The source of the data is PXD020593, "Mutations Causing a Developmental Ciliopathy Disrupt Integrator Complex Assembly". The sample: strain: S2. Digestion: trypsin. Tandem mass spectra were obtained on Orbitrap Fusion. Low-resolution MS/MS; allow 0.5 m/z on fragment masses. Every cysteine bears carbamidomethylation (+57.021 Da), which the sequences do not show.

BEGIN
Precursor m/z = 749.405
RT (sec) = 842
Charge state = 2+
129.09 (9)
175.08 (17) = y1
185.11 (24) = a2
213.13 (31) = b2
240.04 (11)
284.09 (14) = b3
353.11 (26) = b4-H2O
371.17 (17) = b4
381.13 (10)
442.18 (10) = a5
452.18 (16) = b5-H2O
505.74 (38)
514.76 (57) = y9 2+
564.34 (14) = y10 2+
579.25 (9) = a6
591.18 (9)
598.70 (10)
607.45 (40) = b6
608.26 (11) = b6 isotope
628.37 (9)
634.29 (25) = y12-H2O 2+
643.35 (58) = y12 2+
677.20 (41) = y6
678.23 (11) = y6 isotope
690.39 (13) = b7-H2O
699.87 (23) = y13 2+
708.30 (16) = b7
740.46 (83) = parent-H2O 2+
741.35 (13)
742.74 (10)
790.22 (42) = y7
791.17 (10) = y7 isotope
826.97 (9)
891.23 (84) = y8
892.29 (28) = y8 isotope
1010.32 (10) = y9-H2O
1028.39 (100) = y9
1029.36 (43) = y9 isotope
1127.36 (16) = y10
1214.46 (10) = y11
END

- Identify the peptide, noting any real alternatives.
  VLASVHTISNATER, probability 99%

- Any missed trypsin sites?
  No, none.

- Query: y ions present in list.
  y1, y6, y7, y8, y9, y10, y11, y12 and y13.

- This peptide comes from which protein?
  ATP-dependent DNA helicase II subunit 2 (ku80, L0CQ20, Drosophila melanogaster), residues 570 to 583.